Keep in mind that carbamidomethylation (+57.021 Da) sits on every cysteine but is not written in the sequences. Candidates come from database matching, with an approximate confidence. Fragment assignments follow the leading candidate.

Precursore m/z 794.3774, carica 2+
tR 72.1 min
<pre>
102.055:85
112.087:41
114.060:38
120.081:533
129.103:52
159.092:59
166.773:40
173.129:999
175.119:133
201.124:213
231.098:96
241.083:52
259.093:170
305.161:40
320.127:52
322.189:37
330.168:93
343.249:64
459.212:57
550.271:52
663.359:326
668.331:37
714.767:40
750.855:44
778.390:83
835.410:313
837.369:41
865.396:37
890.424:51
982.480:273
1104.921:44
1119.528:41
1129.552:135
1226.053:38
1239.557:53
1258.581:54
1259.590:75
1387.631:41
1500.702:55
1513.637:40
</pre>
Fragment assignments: {"175.119": "y1 +R", "322.189": "y2 +F", "550.271": "y4 +NN", "663.359": "y5 +L", "778.390": "y6 +D", "835.410": "y7 +G", "982.480": "y8 +F", "1129.552": "y9 +F", "1258.581": "y10 +E", "1387.631": "y11 +E", "1500.702": "y12 +I", "750.855": "y12²⁺", "201.124": "b2 +SI", "330.168": "b3 +E", "459.212": "b4 +E", "305.161": "y2-NH3", "173.129": "a2", "231.098": "internal-EE-CO", "241.083": "internal-EE-H2O", "259.093": "internal-EE", "320.127": "internal-FGD", "102.055": "immonium E", "112.087": "immonium R-NH3", "120.081": "immonium F", "1259.590": "y10 isotope"}
Proposed peptides:
1) SIEEFFGDLNNFR, 99%
Modified residues: none; Chemical formula: C72H102N18O23; Calculated mass: 1586.7365 Da; Precursor error: +2.3 ppm; Bond coverage: 11 of 12; Protein match: Protein diaphanous homolog 2 (DIAPH2, O60879); Position in protein: 987-999; Organism: Homo sapiens; Precursor neutral mass: 1586.740 Da

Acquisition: The material is from Homo sapiens. The technique used to fragment the peptides was HCD.